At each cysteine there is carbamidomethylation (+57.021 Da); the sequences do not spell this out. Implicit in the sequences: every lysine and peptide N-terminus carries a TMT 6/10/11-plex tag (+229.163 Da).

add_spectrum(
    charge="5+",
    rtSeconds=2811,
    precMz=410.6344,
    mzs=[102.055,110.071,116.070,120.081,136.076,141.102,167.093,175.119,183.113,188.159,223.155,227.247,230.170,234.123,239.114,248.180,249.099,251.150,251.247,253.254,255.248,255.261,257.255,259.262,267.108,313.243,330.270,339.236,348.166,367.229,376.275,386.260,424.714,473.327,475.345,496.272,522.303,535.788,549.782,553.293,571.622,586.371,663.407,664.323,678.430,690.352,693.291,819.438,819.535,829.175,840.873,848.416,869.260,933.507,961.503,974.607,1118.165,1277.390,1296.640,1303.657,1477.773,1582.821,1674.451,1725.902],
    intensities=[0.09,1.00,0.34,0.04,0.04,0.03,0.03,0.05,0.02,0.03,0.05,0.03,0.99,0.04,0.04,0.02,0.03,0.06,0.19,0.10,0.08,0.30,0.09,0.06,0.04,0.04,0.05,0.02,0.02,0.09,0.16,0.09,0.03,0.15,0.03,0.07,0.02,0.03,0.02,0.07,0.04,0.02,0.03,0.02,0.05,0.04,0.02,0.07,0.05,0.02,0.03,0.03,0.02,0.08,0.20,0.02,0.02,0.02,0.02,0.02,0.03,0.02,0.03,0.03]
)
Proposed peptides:
1. HEGHTGLHIHEVKP [near certain, 99%]
Modified residues: only the fixed ones; Error: +1.7 ppm; Explained intensity: 58%; Cleavages seen: 9 of 13; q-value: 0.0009; Residues whose order the peaks leave open: T5-G6, I9-V12
Identified fragments: 102.06 imm(E), 110.07 imm(H), 116.07 y_1, 230.17 intact tag, 339.24 a_1, 367.23 b_1, 424.71 b_6²⁺, 473.33 y_2, 496.27 b_2, 549.78 b_8²⁺, 553.29 b_3, 586.37 int EVK, 690.35 b_4, 848.42 b_6, 933.51 a_7, 961.50 b_7

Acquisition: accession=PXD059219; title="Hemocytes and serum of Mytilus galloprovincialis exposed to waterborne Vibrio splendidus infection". The sample under study is from Mytilus galloprovincialis. The sample: run type: fraction series; material: hemocytes; tmt mix: 5 control and 5 Vibrio splendidus infected pools; fraction: high pH fraction 4. For digestion, trypsin was used. Spectra from LTQ Orbitrap Elite.